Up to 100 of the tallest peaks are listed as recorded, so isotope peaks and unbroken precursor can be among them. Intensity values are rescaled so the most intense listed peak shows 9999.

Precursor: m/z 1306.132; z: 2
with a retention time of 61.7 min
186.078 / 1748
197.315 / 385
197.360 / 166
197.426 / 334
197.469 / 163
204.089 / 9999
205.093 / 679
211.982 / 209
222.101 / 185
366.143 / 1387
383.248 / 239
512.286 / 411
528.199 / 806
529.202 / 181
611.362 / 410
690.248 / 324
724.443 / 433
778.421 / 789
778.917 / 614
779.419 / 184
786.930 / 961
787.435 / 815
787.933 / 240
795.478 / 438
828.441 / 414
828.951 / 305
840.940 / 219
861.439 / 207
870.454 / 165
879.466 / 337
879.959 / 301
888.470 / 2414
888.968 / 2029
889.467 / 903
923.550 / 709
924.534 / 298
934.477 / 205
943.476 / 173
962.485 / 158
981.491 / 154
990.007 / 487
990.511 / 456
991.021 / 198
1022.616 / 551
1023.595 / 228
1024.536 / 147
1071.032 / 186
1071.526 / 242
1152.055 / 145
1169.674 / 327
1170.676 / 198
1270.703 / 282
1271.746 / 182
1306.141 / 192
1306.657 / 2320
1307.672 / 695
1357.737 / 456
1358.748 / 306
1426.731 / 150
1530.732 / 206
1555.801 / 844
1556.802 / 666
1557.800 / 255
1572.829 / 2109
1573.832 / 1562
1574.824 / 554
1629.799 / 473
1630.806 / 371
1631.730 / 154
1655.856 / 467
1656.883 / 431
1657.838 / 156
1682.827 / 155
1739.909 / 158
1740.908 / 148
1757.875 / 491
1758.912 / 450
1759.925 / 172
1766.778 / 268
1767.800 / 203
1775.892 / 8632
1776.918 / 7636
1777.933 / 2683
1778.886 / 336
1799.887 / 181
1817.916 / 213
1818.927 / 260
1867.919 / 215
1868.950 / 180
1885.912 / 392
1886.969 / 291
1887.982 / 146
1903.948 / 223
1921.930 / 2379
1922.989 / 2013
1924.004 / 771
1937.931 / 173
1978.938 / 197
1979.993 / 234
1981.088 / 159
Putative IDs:
  TNSTFVQALVEHVK plus an N-glycan near 1038 Da; its composition is open [0.90]
Identified fragments:
* 186.078 = HexNAc-H2O oxonium
* 204.089 = HexNAc oxonium
* 205.093 = HexNAc oxonium isotope
* 366.143 = HexHexNAc oxonium
* 512.286 = y4
* 528.199 = Hex2HexNAc oxonium
* 529.202 = Hex2HexNAc oxonium isotope
* 611.362 = y5
* 724.443 = y6
* 786.930 = Y0^2+
* 787.435 = Y0^2+ isotope
* 787.933 = Y0^2+ 2nd isotope
* 795.478 = y7
* 888.470 = Y1^2+
* 888.968 = Y1^2+ isotope
* 889.467 = Y1^2+ 2nd isotope
* 962.485 = b9
* 990.007 = Y2^2+
* 990.511 = Y2^2+ isotope
* 991.021 = Y2^2+ 2nd isotope
* 1022.616 = y9
* 1071.032 = Y3^2+
* 1071.526 = Y3^2+ isotope
* 1152.055 = Y4^2+
* 1169.674 = y10
* 1170.676 = y10 isotope
* 1270.703 = y11
* 1357.737 = y12
* 1358.748 = y12 isotope
* 1426.731 = b13
* 1572.829 = Y0
* 1573.832 = Y0 isotope
* 1574.824 = Y0 2nd isotope
* 1775.892 = Y1

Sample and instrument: Sample source (organism): Homo sapiens. Sample details: strain: HK-2; material: cells; treatment: sodium oxalate. The peptides come from proteins digested with trypsin. Note that the data were acquired on Q Exactive with HCD fragmentation.